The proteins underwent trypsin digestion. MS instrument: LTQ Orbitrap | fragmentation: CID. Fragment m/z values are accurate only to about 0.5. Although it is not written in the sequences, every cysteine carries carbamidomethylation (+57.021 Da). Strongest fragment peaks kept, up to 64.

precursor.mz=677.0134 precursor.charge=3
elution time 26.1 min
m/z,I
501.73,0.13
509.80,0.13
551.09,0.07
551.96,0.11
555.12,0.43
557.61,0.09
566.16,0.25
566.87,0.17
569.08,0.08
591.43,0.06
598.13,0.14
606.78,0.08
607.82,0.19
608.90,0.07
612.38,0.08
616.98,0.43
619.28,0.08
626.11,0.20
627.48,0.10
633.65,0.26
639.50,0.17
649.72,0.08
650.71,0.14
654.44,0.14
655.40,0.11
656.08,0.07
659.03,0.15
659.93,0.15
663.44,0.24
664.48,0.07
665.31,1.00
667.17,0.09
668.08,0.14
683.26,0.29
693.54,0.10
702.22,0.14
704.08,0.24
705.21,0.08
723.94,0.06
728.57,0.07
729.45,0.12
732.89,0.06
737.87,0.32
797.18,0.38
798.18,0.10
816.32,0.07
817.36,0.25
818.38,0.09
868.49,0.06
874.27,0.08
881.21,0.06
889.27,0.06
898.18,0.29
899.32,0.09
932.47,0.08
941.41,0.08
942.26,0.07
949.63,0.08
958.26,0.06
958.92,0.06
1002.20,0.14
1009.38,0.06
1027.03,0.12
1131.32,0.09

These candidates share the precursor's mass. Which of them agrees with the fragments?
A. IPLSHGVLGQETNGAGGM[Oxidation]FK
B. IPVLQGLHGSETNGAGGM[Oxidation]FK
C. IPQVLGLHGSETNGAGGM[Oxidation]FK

Option A. Matches (b and y ions) = 21 for A, 19 for B and 19 for C.

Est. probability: 99%
Labelled peaks: y5 (555.12) | y6 (626.11) | y7 (683.26) | y8 (797.18) | y9 (898.18) | y12++ (606.78) | y13++ (663.44) | y19++ (958.26) | b8 (817.36) | b9 (874.27) | b10++ (501.73) | b11++ (566.16) | b12++ (616.98) | b14++ (702.22) | b15++ (737.87) | b18++ (868.49) | y9-NH3 (881.21) | b12-H2O++ (607.82) | y8 isotope (798.18) | b8 isotope (818.38) | y9 isotope (899.32)